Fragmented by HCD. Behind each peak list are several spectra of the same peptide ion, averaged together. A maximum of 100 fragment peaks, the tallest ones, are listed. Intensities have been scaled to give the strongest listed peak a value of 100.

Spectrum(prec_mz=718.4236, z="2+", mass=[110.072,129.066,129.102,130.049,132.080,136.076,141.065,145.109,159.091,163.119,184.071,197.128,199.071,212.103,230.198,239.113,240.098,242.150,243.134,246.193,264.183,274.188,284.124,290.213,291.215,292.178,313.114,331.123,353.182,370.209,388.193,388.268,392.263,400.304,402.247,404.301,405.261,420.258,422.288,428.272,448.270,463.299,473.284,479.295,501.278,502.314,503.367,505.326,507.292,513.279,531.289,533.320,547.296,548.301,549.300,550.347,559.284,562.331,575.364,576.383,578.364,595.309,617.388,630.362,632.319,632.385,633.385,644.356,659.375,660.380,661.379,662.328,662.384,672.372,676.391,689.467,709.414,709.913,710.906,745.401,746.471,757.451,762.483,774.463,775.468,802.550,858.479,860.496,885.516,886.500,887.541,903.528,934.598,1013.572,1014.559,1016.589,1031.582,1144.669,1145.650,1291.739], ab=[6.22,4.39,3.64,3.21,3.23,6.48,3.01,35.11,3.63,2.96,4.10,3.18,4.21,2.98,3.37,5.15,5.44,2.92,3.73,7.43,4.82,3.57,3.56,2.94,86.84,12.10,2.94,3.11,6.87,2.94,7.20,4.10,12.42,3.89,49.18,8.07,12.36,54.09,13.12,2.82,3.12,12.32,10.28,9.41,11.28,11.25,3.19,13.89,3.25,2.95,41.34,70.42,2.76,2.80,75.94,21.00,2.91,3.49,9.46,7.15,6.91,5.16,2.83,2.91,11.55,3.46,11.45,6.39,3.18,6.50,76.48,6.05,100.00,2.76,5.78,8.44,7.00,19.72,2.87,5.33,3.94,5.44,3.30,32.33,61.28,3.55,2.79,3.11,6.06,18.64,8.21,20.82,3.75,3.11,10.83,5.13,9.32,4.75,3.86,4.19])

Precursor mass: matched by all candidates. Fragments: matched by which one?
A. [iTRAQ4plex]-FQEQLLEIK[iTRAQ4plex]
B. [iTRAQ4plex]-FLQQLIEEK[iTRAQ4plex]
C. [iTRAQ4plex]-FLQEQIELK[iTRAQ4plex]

Final answer: B, [iTRAQ4plex]-FLQQLIEEK[iTRAQ4plex]. b and y ion matches: 10 for A, 15 for B and 11 for C.

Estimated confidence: confident, 99%
Identified fragments: 291.215: y1 +K[iTRAQ4plex] | 420.258: y2 +E | 549.300: y3 +E | 662.384: y4 +I | 775.468: y5 +L | 903.528: y6 +Q | 1031.582: y7 +Q | 1144.669: y8 +L | 292.178: b1 +[iTRAQ4plex]-F | 405.261: b2 +L | 533.320: b3 +Q | 661.379: b4 +Q | 774.463: b5 +L | 887.541: b6 +I | 1016.589: b7 +E | 274.188: y1-NH3 | 402.247: y2-H2O | 531.289: y3-H2O | 885.516: y6-H2O | 886.500: y6-NH3 | 1013.572: y7-H2O | 1014.559: y7-NH3 | 507.292: y7-H2O²⁺ | 644.356: b4-NH3 | 264.183: a1 | 505.326: a3 | 633.385: a4 | 746.471: a5 | 709.414: parent-H2O²⁺ | 709.913: parent-NH3²⁺ | 242.150: int(LQ) | 243.134: int(IE) | 370.209: int(LQQ) | 145.109: tag ion